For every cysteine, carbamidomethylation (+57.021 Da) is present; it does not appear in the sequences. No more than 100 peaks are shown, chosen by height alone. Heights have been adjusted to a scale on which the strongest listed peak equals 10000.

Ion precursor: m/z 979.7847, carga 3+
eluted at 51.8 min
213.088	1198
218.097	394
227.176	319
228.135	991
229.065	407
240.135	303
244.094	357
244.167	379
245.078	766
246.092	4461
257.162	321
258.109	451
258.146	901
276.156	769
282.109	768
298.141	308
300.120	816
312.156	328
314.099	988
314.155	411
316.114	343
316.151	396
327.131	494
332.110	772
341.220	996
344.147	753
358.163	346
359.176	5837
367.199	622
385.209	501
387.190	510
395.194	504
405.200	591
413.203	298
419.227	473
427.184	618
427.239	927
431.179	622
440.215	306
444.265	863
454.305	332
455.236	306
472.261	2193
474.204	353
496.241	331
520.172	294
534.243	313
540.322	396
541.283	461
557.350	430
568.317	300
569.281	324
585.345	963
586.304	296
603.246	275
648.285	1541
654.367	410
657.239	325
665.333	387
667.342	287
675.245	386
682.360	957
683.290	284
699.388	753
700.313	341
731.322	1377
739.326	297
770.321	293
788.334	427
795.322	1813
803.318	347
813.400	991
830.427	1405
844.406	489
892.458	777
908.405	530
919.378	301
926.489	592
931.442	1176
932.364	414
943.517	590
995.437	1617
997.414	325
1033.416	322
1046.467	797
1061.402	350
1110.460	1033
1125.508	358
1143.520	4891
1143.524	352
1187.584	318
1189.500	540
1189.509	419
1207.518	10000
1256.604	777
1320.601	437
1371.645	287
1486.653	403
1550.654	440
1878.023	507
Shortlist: {"MNLILNMIDESIDDLPDSIM(ox)NEEEK": "99%"}
Modifications: oxidation on M20 | Chemical formula: C122H201N29O48S3 | Mass error: -0.6 ppm | Backbone bonds with an ion: 19 of 24 | Observed mass: 2936.332 Da | Order not fixed by the main ion series: M1-N2, D9-E10, S11-I12, E24-K25
Identified fragments:
y2: 276.16
y3: 405.20
y4: 534.24
y5: 648.29
y6: 795.32
y7: 908.41
y8: 995.44
y9: 1110.46
y10: 1207.52
y11: 1320.60
y13: 1550.65
b2: 246.09
b3: 359.18
b4: 472.26
b5: 585.35
b6: 699.39
b7: 830.43
b8: 943.52
b10: 1187.58
y2-H2O: 258.15
y3-H2O: 387.19
y6-CH4SO: 731.32
y7-CH4SO: 844.41
y8-CH4SO: 931.44
y9-CH4SO: 1046.47
y10-CH4SO: 1143.52
y10-H2O: 1189.51
y13-CH4SO: 1486.65
b2-NH3: 229.07
b4-NH3: 455.24
b5-NH3: 568.32
b6-NH3: 682.36
b7-NH3: 813.40
b8-NH3: 926.49
b11-H2O: 1256.60
a2: 218.10
a4: 444.27
a5: 557.35
PD internal: 213.09
LI internal: 227.18
NL internal: 228.14
NE internal: 244.09
DE internal: 245.08
PDS-H2O internal: 282.11
SID-H2O internal: 298.14
PDS internal: 300.12
DES-H2O internal: 314.10
SID internal: 316.15
DES internal: 332.11
NLI internal: 341.22
IDD internal: 344.15
IDE internal: 358.16
LPDS internal: 413.20
SIDD internal: 431.18
NLIL internal: 454.31
NMID internal: 474.20
M(ox)NEE internal: 520.17

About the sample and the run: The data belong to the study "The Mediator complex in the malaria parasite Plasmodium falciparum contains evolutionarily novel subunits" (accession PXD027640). Source organism: Plasmodium falciparum 3D7. The sample: strain: 3D7; genotype: PfMed31 HA-tagged; treatment: bait: PfMed31-HA. Protease used: trypsin. Data were collected on Q Exactive.